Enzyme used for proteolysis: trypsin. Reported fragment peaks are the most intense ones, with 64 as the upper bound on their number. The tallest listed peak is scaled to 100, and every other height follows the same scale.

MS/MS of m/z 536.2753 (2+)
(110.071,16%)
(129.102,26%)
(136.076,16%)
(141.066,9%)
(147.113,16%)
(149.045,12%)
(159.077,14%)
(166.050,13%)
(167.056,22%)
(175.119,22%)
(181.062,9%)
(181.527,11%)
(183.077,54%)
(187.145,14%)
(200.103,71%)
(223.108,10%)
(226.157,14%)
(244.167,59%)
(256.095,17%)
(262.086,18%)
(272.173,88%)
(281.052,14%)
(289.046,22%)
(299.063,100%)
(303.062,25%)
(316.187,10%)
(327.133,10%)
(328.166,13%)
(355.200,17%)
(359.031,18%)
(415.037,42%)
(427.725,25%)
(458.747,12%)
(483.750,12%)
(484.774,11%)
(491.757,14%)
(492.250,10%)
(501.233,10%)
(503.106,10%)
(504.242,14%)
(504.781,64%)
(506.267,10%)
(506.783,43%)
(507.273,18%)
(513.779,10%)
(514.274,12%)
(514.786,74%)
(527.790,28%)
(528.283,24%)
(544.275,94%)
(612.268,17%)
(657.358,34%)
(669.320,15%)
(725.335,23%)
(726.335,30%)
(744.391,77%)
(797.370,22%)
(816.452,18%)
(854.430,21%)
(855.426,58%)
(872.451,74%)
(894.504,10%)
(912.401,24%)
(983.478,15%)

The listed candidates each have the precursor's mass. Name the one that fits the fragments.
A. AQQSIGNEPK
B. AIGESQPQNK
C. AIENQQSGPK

The answer is A.

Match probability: 0.99
Matched peaks: 129.102 -> y1-H2O | 147.113 -> y1 | 183.077 -> b2-NH3 | 200.103 -> b2 | 226.157 -> y2-H2O | 244.167 -> y2 | 328.166 -> b3 | 355.200 -> y3-H2O | 427.725 -> y8-H2O 2+ | 491.757 -> y9-H2O 2+ | 492.250 -> y9-NH3 2+ | 528.283 -> b5 | 544.275 -> y5 | 657.358 -> y6 | 744.391 -> y7 | 855.426 -> y8-NH3 | 872.451 -> y8 | 983.478 -> y9-NH3